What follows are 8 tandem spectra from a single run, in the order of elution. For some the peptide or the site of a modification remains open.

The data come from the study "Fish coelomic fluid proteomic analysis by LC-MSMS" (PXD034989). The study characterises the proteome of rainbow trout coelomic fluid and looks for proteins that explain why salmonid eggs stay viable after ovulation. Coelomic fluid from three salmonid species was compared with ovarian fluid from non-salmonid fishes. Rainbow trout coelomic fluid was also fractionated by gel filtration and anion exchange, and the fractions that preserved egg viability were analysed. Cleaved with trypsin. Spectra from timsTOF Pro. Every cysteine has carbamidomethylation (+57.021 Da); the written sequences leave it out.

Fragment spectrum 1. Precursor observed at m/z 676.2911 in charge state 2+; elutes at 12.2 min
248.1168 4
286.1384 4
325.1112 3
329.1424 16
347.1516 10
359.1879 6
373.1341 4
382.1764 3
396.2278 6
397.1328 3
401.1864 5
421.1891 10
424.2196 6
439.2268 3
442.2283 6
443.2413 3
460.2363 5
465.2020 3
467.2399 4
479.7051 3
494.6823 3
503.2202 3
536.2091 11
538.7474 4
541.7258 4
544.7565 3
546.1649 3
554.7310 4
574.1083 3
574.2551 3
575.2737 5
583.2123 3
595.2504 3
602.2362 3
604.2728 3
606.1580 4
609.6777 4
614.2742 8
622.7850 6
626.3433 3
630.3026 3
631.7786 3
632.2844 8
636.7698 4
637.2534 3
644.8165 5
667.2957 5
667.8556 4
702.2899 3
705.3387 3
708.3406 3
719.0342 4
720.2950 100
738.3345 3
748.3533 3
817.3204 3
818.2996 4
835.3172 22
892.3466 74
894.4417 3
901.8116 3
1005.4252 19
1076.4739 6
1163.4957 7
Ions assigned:
421.1891,y4
536.2091,y5 +D
720.2950,y7 +PS
835.3172,y8 +D
892.3466,y9 +G
1005.4252,y10 +I
503.2202,y10²⁺
1076.4739,y11 +A
538.7474,y11²⁺
1163.4957,y12 +S
347.1516,b4
460.2363,b5 +I
632.2844,b7 +GD
702.2899,y7-H2O
817.3204,y8-H2O
818.2996,y8-NH3
329.1424,b4-H2O
442.2283,b5-H2O
614.2742,b7-H2O
667.2957,precursor-H2O²⁺
286.1384,internal IGD
359.1879,internal SSAI
Putative IDs:
1. TSSAIGDPSDGGCK	99%
Precursor mass error: -3.3 ppm

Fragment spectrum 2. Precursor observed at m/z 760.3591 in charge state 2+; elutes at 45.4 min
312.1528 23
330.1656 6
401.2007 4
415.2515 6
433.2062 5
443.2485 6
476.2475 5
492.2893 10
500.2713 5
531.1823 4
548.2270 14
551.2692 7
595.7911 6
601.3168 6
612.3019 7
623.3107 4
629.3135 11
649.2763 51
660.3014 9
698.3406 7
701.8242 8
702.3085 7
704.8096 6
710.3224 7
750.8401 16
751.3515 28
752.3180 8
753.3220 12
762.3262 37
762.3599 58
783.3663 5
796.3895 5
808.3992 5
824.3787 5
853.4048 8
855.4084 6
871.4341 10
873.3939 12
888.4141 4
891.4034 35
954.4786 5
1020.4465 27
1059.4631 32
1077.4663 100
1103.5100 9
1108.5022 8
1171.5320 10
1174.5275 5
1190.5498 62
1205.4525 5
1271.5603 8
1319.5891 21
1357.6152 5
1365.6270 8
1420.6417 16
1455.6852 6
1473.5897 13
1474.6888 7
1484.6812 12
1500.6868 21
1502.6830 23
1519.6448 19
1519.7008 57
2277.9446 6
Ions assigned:
433.2062,y3 +EER
548.2270,y4 +D
649.2763,y5 +T
762.3599,y6 +L
891.4034,y7 +E
1020.4465,y8 +E
1077.4663,y9 +G
1190.5498,y10 +L
1319.5891,y11 +E
660.3014,y11²⁺
1420.6417,y12 +T
330.1656,b3 +VTE
443.2485,b4 +L
500.2713,b5 +G
629.3135,b6 +E
871.4341,b8 +EL
873.3939,y7-H2O
1059.4631,y9-H2O
701.8242,y12-H2O²⁺
702.3085,y12-NH3²⁺
312.1528,b3-H2O
954.4786,b9-H2O
415.2515,a4
601.3168,a6
751.3515,precursor-H2O²⁺
1519.7008,precursor
401.2007,internal TELG
Putative IDs:
1. VTELGEELTDEER	99%
Precursor mass error: -0.9 ppm

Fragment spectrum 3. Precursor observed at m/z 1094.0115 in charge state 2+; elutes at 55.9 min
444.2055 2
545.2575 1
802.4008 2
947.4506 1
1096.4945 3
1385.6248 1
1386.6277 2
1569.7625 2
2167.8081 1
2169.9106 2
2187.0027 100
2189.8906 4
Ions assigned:
1385.6248,y12
444.2055,b5
545.2575,b6 +T
802.4008,b9 +GTV
947.4506,b10-H2O
2187.0027,precursor
1386.6277,y12+i
Putative IDs:
1. GTGEVTGTVYFEQESDGSPVK	60%
2. other	40%

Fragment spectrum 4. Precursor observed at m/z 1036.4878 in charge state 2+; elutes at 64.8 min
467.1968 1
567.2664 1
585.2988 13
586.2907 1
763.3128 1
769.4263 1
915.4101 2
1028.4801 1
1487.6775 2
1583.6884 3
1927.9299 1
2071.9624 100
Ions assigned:
585.2988,y5
769.4263,y7 +AI
1927.9299,y17
467.1968,b5
915.4101,b9
1487.6775,b14
2071.9624,precursor
Putative IDs:
1. SGHGQVAFMCLDAIPPSER	90%
Precursor mass error: -0.2 ppm

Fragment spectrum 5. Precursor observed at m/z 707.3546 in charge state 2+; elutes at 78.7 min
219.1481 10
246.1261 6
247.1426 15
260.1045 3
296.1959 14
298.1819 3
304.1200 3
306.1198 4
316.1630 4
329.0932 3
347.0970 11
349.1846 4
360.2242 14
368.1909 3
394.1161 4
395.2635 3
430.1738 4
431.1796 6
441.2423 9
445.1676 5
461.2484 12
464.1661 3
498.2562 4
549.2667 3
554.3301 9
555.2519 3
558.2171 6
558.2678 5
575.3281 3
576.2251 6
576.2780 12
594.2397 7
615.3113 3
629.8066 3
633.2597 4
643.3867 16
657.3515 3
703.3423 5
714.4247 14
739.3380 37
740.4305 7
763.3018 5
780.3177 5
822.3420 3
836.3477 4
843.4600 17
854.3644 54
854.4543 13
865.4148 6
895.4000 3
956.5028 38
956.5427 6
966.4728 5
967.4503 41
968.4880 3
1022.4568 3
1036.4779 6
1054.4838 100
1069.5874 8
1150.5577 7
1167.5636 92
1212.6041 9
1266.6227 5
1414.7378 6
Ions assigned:
461.2484,y3 +WQK
576.2780,y4 +D
739.3380,y5 +Y
854.3644,y6 +D
967.4503,y7 +L
1054.4838,y8 +S
1167.5636,y9 +L
1266.6227,y10 +V
247.1426,b2 +FV
360.2242,b3 +L
558.2678,y4-H2O
836.3477,y6-H2O
1036.4779,y8-H2O
657.3515,b6-H2O
219.1481,a2
430.1738,internal DWQ
Putative IDs:
1. FVLSLDYDWQK	99%
Precursor mass error: -2.1 ppm
Likely co-fragmented peptide: GECITDSVLFFK (2+), giving y4 554.3301, y6 740.4305, y8 956.5028, y9 1069.5874

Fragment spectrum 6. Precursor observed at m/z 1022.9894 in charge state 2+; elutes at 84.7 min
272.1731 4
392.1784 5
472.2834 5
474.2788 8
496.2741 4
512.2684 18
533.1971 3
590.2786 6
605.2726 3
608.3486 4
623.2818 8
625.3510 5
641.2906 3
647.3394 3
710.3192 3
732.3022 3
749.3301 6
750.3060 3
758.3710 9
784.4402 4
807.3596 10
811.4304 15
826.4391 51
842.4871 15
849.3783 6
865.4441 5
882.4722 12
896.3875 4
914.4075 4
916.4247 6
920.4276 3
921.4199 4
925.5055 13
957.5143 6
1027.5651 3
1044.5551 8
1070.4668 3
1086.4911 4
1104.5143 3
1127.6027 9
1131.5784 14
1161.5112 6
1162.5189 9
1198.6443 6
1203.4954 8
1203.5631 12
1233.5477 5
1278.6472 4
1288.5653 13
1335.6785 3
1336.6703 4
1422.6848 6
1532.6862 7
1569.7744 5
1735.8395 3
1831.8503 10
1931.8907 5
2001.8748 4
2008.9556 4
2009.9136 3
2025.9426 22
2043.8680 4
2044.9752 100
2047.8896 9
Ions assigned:
474.2788,y3 +WIR
842.4871,y7
957.5143,y8 +D
1044.5551,y9 +S
1131.5784,y10 +S
1278.6472,y11 +F
1335.6785,y12 +G
1422.6848,y13 +S
1569.7744,y14 +F
1931.8907,y17 +TCT
623.2818,b5
710.3192,b6 +S
914.4075,b8 +GF
1203.4954,b11 +SSD
605.2726,b5-H2O
749.3301,b7-H2O
896.3875,b8-H2O
1070.4668,b10-H2O
2044.9752,precursor
1336.6703,y12+i
Putative IDs:
1. LTCTFSGFSSDPSLAWIR	99%
Precursor mass error: -4.0 ppm

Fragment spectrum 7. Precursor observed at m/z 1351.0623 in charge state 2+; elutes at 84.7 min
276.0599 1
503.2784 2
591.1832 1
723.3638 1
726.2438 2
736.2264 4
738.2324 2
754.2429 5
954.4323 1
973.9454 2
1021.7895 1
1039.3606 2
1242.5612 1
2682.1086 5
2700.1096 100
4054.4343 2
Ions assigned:
503.2784,y5
723.3638,y7 +GY
954.4323,y9 +CA
973.9454,y18²⁺
276.0599,b2 +DC
591.1832,b5 +NNS
754.2429,b6 +Y
1039.3606,b9 +PGM
736.2264,b6-H2O
726.2438,a6
2700.1096,precursor
Putative IDs:
1. DCNNSYPGMITNTMFCAGYLEGGK with an M+1 precursor	85%
2. other	15%

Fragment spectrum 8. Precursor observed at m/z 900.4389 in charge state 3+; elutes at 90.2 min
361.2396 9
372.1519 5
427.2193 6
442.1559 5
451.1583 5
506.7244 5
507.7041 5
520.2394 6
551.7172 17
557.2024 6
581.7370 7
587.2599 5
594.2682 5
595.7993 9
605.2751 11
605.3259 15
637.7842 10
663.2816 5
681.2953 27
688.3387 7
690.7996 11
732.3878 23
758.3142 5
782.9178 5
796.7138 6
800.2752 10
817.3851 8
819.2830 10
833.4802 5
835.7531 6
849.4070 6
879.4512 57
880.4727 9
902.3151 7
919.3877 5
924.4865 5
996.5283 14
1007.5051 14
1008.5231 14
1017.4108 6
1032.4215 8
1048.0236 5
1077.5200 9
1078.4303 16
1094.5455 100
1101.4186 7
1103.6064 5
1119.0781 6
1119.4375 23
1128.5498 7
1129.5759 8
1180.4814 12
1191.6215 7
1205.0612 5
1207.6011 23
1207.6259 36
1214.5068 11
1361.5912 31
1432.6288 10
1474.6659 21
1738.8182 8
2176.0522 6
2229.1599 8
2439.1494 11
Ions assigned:
361.2396,y3 +TIK
732.3878,y6 +QNE
879.4512,y7 +F
1007.5051,y8 +Q
1094.5455,y9 +S
1207.6259,y10 +I
1048.0236,y18²⁺
2439.1494,y21 +PSC
605.2751,b5
1078.4303,b9
1077.5200,y9-NH3
595.7993,y10-NH3²⁺
587.2599,b5-H2O
1361.5912,b12-H2O
1474.6659,b13-H2O
372.1519,internal QNE
557.2024,internal PSCPD
Putative IDs:
1. FLPSCPDCTTISIISQFQNETIK	90%
Precursor mass error: -1.2 ppm